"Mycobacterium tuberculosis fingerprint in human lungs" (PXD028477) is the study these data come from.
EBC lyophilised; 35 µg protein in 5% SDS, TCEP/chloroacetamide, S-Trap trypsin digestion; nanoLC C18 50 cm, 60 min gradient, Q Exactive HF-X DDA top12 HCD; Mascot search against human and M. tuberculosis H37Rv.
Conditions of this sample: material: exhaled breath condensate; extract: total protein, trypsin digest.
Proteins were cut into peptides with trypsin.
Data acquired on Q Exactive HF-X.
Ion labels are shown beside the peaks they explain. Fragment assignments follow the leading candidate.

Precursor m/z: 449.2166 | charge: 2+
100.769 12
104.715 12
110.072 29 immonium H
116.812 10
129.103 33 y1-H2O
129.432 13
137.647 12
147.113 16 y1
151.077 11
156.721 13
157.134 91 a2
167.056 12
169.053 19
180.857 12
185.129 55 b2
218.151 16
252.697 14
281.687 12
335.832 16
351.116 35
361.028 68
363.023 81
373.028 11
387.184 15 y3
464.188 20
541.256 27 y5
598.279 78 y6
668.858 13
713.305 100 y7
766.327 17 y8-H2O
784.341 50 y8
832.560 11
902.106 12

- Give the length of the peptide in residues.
  A total of 9 residues.

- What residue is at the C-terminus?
  Lysine (K)

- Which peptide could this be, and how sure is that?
  - LADGPGHCK (confident, 99%)

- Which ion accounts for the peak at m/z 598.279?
  Identity of m/z 598.279: y6 - the last 6 residues (GPGHCK), charge 1+.